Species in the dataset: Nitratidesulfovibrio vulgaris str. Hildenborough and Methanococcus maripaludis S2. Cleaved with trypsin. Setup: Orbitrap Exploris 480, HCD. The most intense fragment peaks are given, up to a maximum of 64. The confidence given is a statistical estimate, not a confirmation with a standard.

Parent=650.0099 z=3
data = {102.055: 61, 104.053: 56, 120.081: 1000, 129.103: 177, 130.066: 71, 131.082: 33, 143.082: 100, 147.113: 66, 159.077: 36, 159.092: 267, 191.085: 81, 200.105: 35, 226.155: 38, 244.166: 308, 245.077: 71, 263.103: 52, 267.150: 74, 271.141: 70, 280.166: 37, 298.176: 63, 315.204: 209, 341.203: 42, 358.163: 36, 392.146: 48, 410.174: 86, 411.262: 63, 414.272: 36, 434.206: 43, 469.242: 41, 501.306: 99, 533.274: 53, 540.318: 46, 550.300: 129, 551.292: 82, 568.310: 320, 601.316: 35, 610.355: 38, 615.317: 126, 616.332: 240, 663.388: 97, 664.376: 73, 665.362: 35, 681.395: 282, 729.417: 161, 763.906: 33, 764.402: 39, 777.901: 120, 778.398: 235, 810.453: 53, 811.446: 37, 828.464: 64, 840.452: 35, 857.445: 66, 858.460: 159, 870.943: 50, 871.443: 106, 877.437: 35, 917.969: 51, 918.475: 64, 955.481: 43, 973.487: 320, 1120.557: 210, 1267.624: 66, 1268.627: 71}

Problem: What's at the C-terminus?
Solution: K, lysine.

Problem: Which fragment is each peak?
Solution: 102.055 [imm. E], 120.081 [imm. F], 129.103 [y1-H2O], 143.082 [internal AA], 147.113 [y1], 200.105 [b2], 226.155 [y2-H2O], 244.166 [y2], 245.077 [internal DE], 263.103 [internal FD], 271.141 [b3], 298.176 [y3-NH3], 315.204 [y3], 358.163 [internal DEI], 392.146 [internal FDE], 410.174 [internal FFD], 411.262 [internal PTVI], 414.272 [y4], 469.242 [b5], 501.306 [y5], 540.318 [a6], 550.300 [b6-H2O], 568.310 [b6], 616.332 [y6], 663.388 [b7-H2O], 681.395 [b7], 729.417 [y7], 810.453 [b8-H2O], 828.464 [b8], 840.452 [y8-H2O], 858.460 [y8], 955.481 [y9-H2O], 973.487 [y9], 1120.557 [y10], 1267.624 [y11], 1268.627 [y11 isotope]

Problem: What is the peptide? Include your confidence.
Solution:
* QAAPTVIFFDEIDSVAPK - almost certain

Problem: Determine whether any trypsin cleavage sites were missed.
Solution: Count: 0.

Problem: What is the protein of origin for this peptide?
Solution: CDC48 cell division cycle protein family member (MMP0176, Q6M0U2, Methanococcus maripaludis), residues 598 to 615.

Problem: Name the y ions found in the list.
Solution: y1, y2, y3, y4, y5, y6, y7, y8, y9, y10 and y11.

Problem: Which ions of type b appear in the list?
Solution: b2, b3, b5, b6, b7 and b8.